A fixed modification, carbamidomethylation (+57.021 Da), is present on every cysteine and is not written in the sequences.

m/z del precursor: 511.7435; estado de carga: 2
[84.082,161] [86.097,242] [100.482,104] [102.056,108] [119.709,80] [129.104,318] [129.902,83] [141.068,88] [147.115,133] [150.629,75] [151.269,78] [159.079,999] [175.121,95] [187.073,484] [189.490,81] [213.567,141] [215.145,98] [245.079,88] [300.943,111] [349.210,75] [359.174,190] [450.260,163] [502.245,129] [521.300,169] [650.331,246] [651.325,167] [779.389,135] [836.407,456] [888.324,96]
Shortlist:
* DAGEEATTTK [firm, 99%]
Mods: none
Precursor error: +15.7 ppm
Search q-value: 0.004
Protein match: Prolyl 4-hydroxylase subunit alpha-2 (P4HA2, O15460)
Position in protein: 197-206
Protein's organism: Homo sapiens
Annotation: K-NH3 immonium 84.082 | E immonium 102.056 | y1-H2O 129.104 | y1 147.115 | a2 159.079 | b2 187.073 | y3 349.210 | y4 450.260 | y5 521.300 | y6 650.331 | y7 779.389 | y8 836.407

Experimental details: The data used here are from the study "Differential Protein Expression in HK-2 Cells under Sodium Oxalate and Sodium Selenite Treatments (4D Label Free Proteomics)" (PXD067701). Origin (species): Homo sapiens. Conditions of this sample: strain: HK-2; material: cells. Proteins were cut into peptides with trypsin. MS instrument: Q Exactive | fragmentation: HCD.